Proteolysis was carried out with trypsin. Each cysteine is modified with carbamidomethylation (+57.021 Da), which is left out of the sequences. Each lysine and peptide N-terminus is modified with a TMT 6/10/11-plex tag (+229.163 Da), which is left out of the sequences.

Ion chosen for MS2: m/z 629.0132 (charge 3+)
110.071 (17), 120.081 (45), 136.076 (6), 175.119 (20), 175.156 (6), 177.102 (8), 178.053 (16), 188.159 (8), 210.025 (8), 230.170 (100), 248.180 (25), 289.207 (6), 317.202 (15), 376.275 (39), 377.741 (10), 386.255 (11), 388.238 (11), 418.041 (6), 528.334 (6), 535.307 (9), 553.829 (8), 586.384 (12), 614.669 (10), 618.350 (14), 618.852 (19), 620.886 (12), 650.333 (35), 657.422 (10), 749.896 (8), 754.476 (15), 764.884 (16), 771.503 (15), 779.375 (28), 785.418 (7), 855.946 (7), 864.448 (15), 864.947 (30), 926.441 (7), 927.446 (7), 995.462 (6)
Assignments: 376.275 [y1 +K], 771.503 [y5], 386.255 [y5++], 553.829 [y8++ +FST], 618.350 [y9++ +E], 317.202 [b1 +S], 388.238 [b2 +A], 535.307 [b3 +F], 650.333 [b4 +D], 779.375 [b5 +E], 926.441 [b6 +F], 586.384 [y3-NH3], 657.422 [y4-NH3], 754.476 [y5-NH3], 377.741 [y5-NH3++], 995.462 [b7-H2O], 289.207 [a1], 120.081 [Imm-F], 230.170 [tag ion], 618.852 [y9++ 13C], 927.446 [b6 13C]
Candidate sequences: {"SAFDEFSTPAARK": "99%"}
Modifications: only the fixed ones; Share of listed intensity explained: 65%; Observed mass: 1884.018 Da